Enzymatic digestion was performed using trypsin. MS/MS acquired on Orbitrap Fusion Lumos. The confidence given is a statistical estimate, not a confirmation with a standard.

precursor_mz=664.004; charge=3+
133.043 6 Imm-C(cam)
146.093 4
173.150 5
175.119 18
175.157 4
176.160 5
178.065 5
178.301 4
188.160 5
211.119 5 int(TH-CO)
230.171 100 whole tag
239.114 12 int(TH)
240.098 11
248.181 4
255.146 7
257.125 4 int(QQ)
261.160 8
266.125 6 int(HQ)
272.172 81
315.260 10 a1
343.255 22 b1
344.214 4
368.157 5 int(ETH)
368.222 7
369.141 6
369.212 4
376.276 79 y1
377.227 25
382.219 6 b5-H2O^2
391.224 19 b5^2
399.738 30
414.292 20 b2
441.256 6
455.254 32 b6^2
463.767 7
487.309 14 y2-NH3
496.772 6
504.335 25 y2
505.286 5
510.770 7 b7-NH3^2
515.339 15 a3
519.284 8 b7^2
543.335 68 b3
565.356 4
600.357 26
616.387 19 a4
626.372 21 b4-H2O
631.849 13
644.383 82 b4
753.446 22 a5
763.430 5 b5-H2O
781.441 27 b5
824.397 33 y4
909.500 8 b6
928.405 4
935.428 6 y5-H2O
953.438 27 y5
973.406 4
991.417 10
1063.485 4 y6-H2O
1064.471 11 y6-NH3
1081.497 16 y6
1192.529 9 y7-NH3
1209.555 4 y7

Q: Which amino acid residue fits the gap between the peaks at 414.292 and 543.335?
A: Here the gap is 129.043, a match for glutamate (E) with its residue mass of 129.043.

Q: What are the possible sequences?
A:
#1 [TMT6plex]-LAETHQQEC[Carbamidomethyl]C[Carbamidomethyl]QK[TMT6plex] (secure)

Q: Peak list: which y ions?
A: y1, y2, y4, y5, y6 and y7.

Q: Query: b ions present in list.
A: b1, b2, b3, b4, b5, b6 and b7.